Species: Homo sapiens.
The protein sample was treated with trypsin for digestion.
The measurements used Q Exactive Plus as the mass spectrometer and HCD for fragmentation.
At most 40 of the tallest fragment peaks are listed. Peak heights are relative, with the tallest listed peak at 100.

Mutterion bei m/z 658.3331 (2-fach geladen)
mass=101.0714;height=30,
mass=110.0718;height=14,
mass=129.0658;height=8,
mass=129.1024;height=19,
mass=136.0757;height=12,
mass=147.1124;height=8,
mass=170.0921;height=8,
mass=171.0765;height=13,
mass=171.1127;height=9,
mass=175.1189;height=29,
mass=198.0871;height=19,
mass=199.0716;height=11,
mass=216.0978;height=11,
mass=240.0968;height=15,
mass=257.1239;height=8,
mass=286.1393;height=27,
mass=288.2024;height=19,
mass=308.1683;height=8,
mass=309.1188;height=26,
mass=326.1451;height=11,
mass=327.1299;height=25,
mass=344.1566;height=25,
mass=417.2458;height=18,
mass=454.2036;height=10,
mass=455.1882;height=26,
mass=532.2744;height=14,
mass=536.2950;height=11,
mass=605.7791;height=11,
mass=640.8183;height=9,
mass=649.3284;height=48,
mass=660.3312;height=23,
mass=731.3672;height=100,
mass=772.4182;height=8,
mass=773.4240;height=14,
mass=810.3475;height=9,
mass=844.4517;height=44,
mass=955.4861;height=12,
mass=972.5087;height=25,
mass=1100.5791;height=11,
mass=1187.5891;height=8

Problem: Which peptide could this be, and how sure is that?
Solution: QSQQIAQDELR, secure

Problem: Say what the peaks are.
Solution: 101.0714 a1; 175.1189 y1; 198.0871 b2-H2O; 199.0716 b2-NH3; 216.0978 b2; 257.1239 internal-QQ; 288.2024 y2; 326.1451 b3-H2O; 327.1299 b3-NH3; 344.1566 b3; 417.2458 y3; 454.2036 b4-H2O; 455.1882 b4-NH3; 532.2744 y4; 649.3284 precursor-H2O²⁺; 660.3312 y5; 731.3672 y6; 844.4517 y7; 955.4861 y8-NH3; 972.5087 y8; 1100.5791 y9

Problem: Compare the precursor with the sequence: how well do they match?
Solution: By calculation the m/z is 658.3337, which means an error of -0.9 ppm.

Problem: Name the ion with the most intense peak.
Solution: The peak at m/z 731.3672 comes from y6, that is, the last 6 residues (AQDELR), charge 1+.